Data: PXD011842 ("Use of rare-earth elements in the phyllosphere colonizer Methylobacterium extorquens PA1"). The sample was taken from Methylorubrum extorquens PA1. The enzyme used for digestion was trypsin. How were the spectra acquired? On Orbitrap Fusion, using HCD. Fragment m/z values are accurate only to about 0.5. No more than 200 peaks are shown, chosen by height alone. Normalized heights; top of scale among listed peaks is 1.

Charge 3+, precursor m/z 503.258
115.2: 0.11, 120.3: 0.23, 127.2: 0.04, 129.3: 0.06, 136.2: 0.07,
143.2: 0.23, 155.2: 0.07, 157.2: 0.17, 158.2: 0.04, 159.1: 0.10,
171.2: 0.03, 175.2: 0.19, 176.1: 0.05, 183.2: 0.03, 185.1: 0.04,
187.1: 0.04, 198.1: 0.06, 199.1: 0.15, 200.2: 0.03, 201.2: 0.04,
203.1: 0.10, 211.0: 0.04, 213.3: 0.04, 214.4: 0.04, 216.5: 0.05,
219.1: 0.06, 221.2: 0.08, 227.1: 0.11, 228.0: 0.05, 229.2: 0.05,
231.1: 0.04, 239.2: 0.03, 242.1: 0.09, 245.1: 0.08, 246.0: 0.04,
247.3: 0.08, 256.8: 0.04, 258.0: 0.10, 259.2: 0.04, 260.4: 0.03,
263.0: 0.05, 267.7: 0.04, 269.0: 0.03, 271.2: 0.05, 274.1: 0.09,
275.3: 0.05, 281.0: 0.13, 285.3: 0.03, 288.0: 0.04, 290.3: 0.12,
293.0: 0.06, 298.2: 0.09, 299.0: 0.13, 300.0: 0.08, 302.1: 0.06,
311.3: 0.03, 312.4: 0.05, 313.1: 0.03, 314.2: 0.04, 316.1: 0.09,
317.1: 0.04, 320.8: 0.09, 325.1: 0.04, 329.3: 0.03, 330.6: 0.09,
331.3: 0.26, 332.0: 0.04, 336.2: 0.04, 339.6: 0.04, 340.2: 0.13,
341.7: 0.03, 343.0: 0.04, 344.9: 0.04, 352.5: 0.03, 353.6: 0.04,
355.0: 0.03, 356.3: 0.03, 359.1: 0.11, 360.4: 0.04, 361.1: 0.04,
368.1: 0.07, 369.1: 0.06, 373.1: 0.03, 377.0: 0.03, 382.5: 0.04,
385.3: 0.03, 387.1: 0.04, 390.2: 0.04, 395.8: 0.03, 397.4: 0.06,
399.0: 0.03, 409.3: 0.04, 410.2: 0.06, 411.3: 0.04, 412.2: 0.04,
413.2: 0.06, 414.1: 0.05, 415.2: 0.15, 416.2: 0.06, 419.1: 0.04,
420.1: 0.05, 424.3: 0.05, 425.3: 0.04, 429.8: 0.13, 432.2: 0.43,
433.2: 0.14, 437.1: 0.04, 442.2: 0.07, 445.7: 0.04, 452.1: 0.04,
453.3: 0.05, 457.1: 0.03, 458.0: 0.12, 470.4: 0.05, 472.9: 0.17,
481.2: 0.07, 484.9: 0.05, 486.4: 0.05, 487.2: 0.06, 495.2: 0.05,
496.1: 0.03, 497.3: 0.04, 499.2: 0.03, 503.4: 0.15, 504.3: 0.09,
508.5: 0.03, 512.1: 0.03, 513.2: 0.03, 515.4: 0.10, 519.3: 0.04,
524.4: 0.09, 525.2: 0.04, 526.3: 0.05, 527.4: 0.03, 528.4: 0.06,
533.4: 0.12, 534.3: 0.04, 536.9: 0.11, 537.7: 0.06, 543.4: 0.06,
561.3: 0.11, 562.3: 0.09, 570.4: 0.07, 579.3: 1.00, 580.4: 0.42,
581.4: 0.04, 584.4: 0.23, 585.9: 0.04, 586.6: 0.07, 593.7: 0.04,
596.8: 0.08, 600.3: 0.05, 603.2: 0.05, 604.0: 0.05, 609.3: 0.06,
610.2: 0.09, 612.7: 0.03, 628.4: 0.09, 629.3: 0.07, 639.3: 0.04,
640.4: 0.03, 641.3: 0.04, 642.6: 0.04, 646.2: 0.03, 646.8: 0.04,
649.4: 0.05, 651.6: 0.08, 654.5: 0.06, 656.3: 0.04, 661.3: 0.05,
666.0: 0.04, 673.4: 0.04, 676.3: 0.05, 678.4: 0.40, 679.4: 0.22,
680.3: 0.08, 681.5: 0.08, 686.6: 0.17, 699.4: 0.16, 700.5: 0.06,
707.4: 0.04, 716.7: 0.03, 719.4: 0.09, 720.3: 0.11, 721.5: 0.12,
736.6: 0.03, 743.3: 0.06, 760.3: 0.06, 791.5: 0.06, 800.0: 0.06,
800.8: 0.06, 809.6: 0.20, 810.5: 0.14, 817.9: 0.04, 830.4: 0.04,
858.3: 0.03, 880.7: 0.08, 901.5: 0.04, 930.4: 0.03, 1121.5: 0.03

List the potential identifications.
AADEAGLAMVFTGVR
Match probability: 0.99
Alternatives: -

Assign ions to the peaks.
y1 +R = 175.2, y2 +V = 274.1, y3 +G = 331.3, y4 +T = 432.2, y5 +F = 579.3, y5²⁺ = 290.3, y6 +V = 678.4, y7 +M = 809.6, b2 +AA = 143.2, b6 = 515.4, b7 +L = 628.4, b8 +A = 699.4, b9 +M = 830.4, y1-H2O = 157.2, a2 = 115.2, y11²⁺ or y5-H2O = 561.3, Imm-F = 120.3, y4 13C = 433.2, y5 13C = 580.4, y6 13C = 679.4, b8 13C = 700.5

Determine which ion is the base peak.
The ion y5 accounts for m/z 579.3: the last 5 residues (FTGVR), charge 1+.

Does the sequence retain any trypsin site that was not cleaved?
Missed cleavages: none.

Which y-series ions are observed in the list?
y1, y2, y3, y4, y5, y6 and y7.